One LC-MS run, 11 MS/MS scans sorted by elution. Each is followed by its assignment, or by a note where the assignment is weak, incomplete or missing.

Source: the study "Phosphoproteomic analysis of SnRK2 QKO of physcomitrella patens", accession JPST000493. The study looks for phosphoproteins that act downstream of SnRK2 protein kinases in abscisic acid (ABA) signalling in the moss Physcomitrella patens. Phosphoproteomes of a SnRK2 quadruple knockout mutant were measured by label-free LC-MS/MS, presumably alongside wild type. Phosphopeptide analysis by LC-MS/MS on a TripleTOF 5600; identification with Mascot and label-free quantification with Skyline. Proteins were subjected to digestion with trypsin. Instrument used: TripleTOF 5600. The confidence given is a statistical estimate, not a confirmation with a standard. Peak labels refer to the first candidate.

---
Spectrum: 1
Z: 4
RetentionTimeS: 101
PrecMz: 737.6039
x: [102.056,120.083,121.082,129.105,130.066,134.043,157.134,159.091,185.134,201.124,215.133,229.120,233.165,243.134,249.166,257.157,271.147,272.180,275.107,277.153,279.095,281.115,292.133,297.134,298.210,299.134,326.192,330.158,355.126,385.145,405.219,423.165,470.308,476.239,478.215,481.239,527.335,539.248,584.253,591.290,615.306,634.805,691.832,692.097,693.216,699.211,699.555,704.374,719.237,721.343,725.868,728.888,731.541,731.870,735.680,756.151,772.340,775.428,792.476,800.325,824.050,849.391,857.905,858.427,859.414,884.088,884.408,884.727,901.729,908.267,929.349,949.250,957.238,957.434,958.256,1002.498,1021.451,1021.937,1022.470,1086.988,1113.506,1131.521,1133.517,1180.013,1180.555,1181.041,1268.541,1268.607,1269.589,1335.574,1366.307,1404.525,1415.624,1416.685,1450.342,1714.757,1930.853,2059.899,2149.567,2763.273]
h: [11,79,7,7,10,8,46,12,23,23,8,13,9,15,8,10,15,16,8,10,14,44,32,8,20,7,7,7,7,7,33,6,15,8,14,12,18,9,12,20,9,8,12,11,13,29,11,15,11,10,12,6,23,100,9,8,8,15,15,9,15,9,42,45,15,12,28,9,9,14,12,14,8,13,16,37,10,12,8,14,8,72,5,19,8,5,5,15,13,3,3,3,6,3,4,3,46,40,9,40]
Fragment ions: 470.31 (y4), 527.34 (y5), 1131.52 (y8), 1268.61 (y9), 634.81 (y9++), 1714.76 (y13), 857.91 (y13++), 1930.85 (y15), 2059.90 (y16), 1086.99 (y17++), 1180.01 (y18++), 2763.27 (y21), 298.21 (b3), 775.43 (b6), 257.16 (y2-NH3), 849.39 (y13-NH3++), 957.43 (y15-NH3++), 1021.45 (y16-H2O++), 1021.94 (y16-NH3++), 157.13 (a2), 591.29 (internal IYQW), 102.06 (immonium E), 120.08 (immonium F), 159.09 (immonium W)
Peptide matches:
1. AIIYQWIESEGQNFHPC(gsh)VGPVVR: 0.85
2. anything else: 0.15
Bond coverage: 11 of 22

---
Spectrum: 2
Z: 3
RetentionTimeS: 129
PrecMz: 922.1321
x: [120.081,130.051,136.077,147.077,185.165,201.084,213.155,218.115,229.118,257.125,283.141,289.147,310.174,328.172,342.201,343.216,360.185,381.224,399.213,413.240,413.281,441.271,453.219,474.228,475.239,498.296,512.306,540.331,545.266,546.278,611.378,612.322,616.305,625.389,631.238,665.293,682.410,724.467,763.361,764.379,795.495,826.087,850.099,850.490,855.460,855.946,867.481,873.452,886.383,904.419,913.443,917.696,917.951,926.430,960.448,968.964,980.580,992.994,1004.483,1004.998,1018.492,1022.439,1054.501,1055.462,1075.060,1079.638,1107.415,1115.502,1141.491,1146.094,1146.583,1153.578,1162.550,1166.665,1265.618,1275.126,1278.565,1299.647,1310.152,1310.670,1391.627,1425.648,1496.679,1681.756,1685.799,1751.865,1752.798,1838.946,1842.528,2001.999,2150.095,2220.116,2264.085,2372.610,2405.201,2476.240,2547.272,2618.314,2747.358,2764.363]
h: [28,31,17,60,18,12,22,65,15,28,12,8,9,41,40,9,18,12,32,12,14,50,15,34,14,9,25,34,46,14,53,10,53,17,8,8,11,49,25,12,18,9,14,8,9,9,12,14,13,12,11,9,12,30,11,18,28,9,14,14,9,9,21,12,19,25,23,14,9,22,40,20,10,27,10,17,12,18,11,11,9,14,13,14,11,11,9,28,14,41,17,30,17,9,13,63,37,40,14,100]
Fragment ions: 147.08 (y1), 218.12 (y2), 289.15 (y3), 360.19 (y4), 474.23 (y5), 545.27 (y6), 616.31 (y7), 763.36 (y8), 926.43 (y9), 1055.46 (y10), 1162.55 (y23++), 342.20 (b3), 441.27 (b4), 540.33 (b5), 611.38 (b6), 724.47 (b7), 795.50 (b8), 980.58 (b10), 1079.64 (b11), 1166.67 (b12), 855.46 (b17++), 1838.95 (b18), 2002.00 (b19), 1075.06 (b20++), 2220.12 (b21), 1146.09 (b22++), 2405.20 (b23), 2476.24 (b24), 2547.27 (b25), 2618.31 (b26), 130.05 (y1-NH3), 201.08 (y2-NH3), 1153.58 (y23-H2O++), 992.99 (b19-NH3++), 1265.62 (b25-NH3++), 185.17 (a2), 2764.36 (p), 229.12 (internal VE), 257.13 (internal ANA), 120.08 (immonium F), 136.08 (immonium Y)
Peptide matches:
1. LVEVVAIANAVSGNKDEEYFAANAAAQ: 0.99
Bond coverage: 19 of 26

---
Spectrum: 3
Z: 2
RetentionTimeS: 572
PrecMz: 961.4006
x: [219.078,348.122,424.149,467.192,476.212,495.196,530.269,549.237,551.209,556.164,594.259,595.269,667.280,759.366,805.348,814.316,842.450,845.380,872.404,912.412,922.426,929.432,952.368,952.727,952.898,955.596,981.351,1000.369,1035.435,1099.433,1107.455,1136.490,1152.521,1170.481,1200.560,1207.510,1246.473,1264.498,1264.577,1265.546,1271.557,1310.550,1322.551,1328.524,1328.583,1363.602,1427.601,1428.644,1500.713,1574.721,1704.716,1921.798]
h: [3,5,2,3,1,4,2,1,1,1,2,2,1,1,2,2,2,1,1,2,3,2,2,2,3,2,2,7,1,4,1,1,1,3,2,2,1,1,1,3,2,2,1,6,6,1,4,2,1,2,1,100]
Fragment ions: 814.32 (y6), 1000.37 (y8), 1099.43 (y9), 1170.48 (y10), 1328.52 (y12), 1427.60 (y13), 219.08 (b2), 348.12 (b3), 495.20 (b4), 594.26 (b5), 922.43 (b9), 1310.55 (y12-H2O), 759.37 (b8-CH4SO), 805.35 (b8-H2O), 1322.55 (b13-H2O), 467.19 (a4), 952.90 (p-NH3++), 1921.80 (p)
Peptide matches:
1. AM(ox)EFVGTAVDAMTM(diox)EDR: 0.45
2. AM(ox)EFVGTAVDAM(diox)TMEDR: 0.40
3. anything else: 0.15

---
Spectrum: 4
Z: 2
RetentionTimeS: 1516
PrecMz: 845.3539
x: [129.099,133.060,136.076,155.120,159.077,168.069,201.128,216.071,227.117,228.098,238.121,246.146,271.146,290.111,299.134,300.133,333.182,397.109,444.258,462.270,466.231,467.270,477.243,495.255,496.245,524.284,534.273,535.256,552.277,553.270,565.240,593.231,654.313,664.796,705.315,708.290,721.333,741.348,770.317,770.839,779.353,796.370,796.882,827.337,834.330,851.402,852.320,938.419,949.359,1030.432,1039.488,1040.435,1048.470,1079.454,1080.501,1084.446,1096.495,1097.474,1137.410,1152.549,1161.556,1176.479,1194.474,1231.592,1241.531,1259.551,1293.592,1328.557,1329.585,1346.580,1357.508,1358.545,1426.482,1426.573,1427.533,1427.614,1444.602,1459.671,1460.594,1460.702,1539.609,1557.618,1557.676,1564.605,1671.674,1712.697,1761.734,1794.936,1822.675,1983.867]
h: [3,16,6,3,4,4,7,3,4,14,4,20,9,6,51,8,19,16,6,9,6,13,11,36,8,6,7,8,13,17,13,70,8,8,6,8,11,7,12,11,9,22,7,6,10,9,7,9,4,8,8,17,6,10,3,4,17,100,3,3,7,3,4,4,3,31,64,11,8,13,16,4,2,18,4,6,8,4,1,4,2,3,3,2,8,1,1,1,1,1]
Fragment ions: 133.06 (y1), 246.15 (y2), 333.18 (y3), 496.25 (y4), 553.27 (y5), 654.31 (y6), 741.35 (y7), 1040.44 (y10), 1097.47 (y11), 1293.59 (y13), 159.08 (b2), 397.11 (b4), 593.23 (b6), 949.36 (b10), 1194.47 (b13), 1357.51 (b14), 1557.68 (b16), 535.26 (y5-H2O), 1079.45 (y11-H2O), 228.10 (b3-H3PO4), 299.13 (b4-H3PO4), 495.26 (b6-H3PO4), 552.28 (b7-H3PO4), 851.40 (b10-H3PO4), 938.42 (b11-H3PO4), 1039.49 (b12-H3PO4), 1096.50 (b13-H3PO4), 1176.48 (b13-H2O), 1259.55 (b14-H3PO4), 1346.58 (b15-H3PO4), 1426.57 (b15-H2O), 1459.67 (b16-H3PO4), 1539.61 (b16-H2O), 565.24 (a6), 796.37 (p-H3PO4++), 466.23 (internal PVGPD), 136.08 (immonium Y)
Peptide matches:
1. TGS(ph)APVGPDSSTGYSLN: 0.75
2. T(ph)GSAPVGPDSSTGYSLN: 0.25

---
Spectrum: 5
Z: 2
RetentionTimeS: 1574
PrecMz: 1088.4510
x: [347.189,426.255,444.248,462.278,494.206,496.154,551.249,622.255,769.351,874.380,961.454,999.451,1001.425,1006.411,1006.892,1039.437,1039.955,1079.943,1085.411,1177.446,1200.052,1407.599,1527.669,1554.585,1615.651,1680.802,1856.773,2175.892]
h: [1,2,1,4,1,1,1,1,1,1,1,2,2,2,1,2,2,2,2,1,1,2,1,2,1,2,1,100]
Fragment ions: 347.19 (y3), 551.25 (y5), 769.35 (y7), 999.45 (y9), 1001.43 (y18++), 1177.45 (b11), 1554.59 (b14), 1527.67 (b15-H3PO4), 1006.41 (b19-H2O++), 1006.89 (b19-NH3++), 1079.94 (p-NH3++), 2175.89 (p)
Peptide matches:
1. SSGPS(ph)PPRSEDTEFAGM(ox)SLQ: 0.60
2. SSGPSPPRS(ph)EDTEFAGM(ox)SLQ: 0.15
3. S(ph)SGPSPPRSEDTEFAGM(ox)SLQ: 0.05
4. SS(ph)GPSPPRSEDTEFAGM(ox)SLQ: 0.05
5. anything else: 0.15

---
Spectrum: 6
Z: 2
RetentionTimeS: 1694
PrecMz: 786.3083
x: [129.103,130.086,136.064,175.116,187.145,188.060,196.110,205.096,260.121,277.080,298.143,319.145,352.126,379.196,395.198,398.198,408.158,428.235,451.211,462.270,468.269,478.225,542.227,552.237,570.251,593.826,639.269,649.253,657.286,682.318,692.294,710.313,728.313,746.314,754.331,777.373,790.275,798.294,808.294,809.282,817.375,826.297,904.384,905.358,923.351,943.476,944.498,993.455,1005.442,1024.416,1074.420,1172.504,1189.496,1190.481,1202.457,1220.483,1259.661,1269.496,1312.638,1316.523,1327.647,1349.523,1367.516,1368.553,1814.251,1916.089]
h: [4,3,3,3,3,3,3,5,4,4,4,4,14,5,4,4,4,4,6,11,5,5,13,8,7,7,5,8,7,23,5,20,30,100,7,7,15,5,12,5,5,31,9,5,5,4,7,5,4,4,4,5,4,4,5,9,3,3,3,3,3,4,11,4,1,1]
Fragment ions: 205.10 (y1), 352.13 (y2), 649.25 (y5), 746.31 (y6), 904.38 (y8), 1005.44 (y9), 1189.50 (y11), 826.30 (b9), 923.35 (b10), 1220.48 (b13), 1367.52 (b14), 682.32 (y6-CH4SO), 570.25 (b7-H3PO4), 657.29 (b8-H3PO4), 728.31 (b9-H3PO4), 808.29 (b9-H2O), 993.46 (b12-H3PO4), 1202.46 (b13-H2O), 1349.52 (b14-H2O), 260.12 (internal TSA), 542.23 (internal PPAEM(ox))
Peptide matches:
1. ASGS(ph)PSTSAPPAEM(ox)W: 0.70
2. ASGSPS(ph)TSAPPAEM(ox)W: 0.15
3. AS(ph)GSPSTSAPPAEM(ox)W: 0.05

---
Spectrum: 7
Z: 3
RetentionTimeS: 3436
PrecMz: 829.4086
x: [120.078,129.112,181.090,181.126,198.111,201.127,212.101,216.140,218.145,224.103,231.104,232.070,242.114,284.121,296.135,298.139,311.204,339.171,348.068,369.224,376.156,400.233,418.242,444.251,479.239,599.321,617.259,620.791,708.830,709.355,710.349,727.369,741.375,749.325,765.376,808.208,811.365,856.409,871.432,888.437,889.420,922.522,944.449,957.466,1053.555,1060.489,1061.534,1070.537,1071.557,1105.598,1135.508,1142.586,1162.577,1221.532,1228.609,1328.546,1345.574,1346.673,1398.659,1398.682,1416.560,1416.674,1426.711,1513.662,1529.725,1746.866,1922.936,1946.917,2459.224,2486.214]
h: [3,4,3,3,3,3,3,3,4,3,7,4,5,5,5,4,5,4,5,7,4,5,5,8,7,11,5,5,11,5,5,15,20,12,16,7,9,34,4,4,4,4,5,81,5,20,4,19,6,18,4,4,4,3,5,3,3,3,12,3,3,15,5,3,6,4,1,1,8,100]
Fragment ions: nothing assigned
Peptide matches: none found

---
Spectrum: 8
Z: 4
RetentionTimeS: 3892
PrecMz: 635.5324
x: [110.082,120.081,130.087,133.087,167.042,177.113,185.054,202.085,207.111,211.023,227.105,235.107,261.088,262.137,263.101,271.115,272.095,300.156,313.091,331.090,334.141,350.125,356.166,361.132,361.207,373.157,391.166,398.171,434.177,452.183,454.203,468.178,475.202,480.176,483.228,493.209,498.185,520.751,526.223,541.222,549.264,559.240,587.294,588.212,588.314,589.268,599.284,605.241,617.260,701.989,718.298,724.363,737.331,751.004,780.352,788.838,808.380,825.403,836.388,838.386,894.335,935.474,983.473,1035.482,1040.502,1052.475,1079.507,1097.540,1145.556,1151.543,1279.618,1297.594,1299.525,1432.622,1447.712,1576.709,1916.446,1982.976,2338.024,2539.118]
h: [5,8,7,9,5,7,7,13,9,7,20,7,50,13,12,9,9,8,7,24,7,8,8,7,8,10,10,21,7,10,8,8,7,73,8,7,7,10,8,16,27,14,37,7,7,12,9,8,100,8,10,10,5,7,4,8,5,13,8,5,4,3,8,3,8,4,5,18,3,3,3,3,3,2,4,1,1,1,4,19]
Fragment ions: 262.14 (y2), 361.21 (y3), 587.29 (y5), 724.36 (y6), 825.40 (y7), 983.47 (y9), 1040.50 (y10), 520.75 (y10++), 1097.54 (y11), 549.26 (y11++), 1052.48 (y18++), 701.99 (y18+++), 751.00 (y19+++), 2338.02 (y20), 202.09 (b2), 130.09 (y1-NH3), 808.38 (y7-NH3), 1079.51 (y11-H2O), 1279.62 (y13-H2O), 185.05 (b2-NH3), 718.30 (b7-NH3), 2539.12 (p), 300.16 (internal DAI), 334.14 (internal FDA), 120.08 (immonium F)
Peptide matches:
1. SNSFDAIVC(gsh)TVGGGTTHPEVDK: 0.85
2. anything else: 0.15
Bond coverage: 11 of 21

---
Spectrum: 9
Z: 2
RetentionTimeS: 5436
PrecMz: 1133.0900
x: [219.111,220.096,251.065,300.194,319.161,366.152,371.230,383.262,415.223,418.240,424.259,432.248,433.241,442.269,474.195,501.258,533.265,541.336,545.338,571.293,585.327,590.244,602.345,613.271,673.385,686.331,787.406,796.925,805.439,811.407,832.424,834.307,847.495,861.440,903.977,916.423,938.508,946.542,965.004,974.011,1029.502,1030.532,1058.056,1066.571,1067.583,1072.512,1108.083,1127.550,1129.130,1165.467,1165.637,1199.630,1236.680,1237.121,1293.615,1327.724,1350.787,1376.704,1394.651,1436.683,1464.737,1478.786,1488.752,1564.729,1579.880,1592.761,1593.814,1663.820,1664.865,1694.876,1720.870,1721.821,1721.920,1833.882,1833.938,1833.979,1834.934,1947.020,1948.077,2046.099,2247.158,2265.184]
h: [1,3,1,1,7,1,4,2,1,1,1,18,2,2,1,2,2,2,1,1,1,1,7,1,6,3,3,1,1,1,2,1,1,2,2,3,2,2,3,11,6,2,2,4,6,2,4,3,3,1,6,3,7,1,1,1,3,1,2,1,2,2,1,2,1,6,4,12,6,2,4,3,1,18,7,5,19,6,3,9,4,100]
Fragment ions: 220.10 (y2), 319.16 (y3), 432.25 (y4), 545.34 (y5), 602.35 (y6), 673.39 (y7), 938.51 (y10), 1066.57 (y11), 1165.64 (y12), 1236.68 (y13), 1478.79 (y15), 1694.88 (y17), 371.23 (b4), 442.27 (b5), 686.33 (b7), 916.42 (b9), 1029.50 (b10), 1199.63 (b12), 1464.74 (b14), 1592.76 (b16), 1663.82 (b17), 832.42 (b17++), 1720.87 (b18), 1833.94 (b19), 1947.02 (b20), 974.01 (b20++), 2046.10 (b21), 415.22 (y4-NH3), 585.33 (y6-NH3), 424.26 (b5-H2O), 965.00 (b20-H2O++), 1058.06 (b22-H2O++), 2265.18 (p), 300.19 (internal IVS)
Peptide matches:
1. GVITAEDTELAVQHGAAGIIVSN: 0.99
Bond coverage: 17 of 22

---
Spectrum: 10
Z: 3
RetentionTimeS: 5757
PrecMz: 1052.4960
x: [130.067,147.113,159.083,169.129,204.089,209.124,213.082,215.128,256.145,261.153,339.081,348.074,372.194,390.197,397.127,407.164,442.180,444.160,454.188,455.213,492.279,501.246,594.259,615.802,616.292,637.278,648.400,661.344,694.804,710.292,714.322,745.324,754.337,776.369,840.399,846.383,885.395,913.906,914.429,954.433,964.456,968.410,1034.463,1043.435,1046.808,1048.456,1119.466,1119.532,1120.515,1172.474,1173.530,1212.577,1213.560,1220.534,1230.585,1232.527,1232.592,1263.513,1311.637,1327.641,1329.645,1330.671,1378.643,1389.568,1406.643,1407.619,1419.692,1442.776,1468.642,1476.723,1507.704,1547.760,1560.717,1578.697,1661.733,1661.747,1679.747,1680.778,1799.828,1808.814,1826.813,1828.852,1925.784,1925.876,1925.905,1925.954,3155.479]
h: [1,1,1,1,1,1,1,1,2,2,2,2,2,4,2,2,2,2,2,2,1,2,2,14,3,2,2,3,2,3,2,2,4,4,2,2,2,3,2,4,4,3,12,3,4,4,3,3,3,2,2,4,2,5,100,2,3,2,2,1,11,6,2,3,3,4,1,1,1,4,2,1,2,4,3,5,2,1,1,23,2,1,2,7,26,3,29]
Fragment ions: 147.11 (y1), 261.15 (y2), 390.20 (y3), 661.34 (y6), 776.37 (y7), 1034.46 (y9), 1230.59 (y11), 615.80 (y11++), 1329.65 (y12), 1476.72 (y13), 745.32 (b8), 1048.46 (b11), 1220.53 (b13), 1406.64 (b14), 1578.70 (b16), 1679.75 (b17), 1826.81 (b18), 1925.91 (b19), 372.19 (y3-H2O), 1212.58 (y11-H2O), 1213.56 (y11-NH3), 1311.64 (y12-H2O), 1560.72 (b16-H2O), 1661.75 (b17-H2O), 1808.81 (b18-H2O), 1046.81 (p-NH3+++), 455.21 (internal PVEE)
Peptide matches:
1. YAPGPSDGTTTATWTATFVPVEEN(deam)GTLENK: 0.90
Bond coverage: 14 of 29

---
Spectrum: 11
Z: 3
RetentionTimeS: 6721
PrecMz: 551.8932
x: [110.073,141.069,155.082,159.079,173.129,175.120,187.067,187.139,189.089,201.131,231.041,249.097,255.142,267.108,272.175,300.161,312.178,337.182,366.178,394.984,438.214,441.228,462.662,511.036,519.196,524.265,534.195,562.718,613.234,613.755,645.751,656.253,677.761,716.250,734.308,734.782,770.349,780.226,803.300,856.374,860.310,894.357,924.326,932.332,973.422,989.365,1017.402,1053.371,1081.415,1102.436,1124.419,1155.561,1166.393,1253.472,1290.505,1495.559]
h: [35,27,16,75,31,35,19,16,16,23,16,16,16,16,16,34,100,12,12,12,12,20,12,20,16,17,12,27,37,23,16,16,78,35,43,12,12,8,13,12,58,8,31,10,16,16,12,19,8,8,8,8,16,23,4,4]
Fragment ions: 175.12 (y1), 312.18 (y2), 441.23 (y3), 1053.37 (y6), 1253.47 (y8), 677.76 (y9++), 734.31 (y10++), 300.16 (b3), 932.33 (y5-CH4SO), 989.37 (y6-CH4SO), 159.08 (a2), 110.07 (immonium H)
Peptide matches:
1. DALTSLGC(gsh)M(ox)EHR: 0.90
Bond coverage: 7 of 11